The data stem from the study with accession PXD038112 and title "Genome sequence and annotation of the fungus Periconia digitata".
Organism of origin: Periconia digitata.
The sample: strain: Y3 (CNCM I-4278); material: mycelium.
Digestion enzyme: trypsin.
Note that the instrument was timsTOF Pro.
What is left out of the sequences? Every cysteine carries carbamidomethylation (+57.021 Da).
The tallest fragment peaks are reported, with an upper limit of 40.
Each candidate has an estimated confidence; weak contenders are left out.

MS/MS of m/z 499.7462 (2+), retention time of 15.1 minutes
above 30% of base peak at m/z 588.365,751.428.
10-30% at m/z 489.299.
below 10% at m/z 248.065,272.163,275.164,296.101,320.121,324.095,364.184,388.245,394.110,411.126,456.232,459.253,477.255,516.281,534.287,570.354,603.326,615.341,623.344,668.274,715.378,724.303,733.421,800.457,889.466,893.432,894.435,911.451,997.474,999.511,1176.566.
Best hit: SCYVTIGAK
Confidence: 99%
Precursor error: -12.4 ppm; Explained intensity: 86%; From protein: Ceramide very long chain fatty acid hydroxylase (PDIGIT_LOCUS9601, A0A9W4XLL8); Residues whose order the peaks leave open: G7-K9
Ions assigned: y3 (275.164), y4 (388.245), y5 (489.299), y6 (588.365), y7 (751.428), y8 (911.451), y8++ (456.232), b2 (248.065), b3 (411.126), y6-H2O (570.354), y7-H2O (733.421), y8-H2O (893.432), y8-NH3 (894.435), int. CY-CO (296.101), int. CY (324.095), int. YVT (364.184)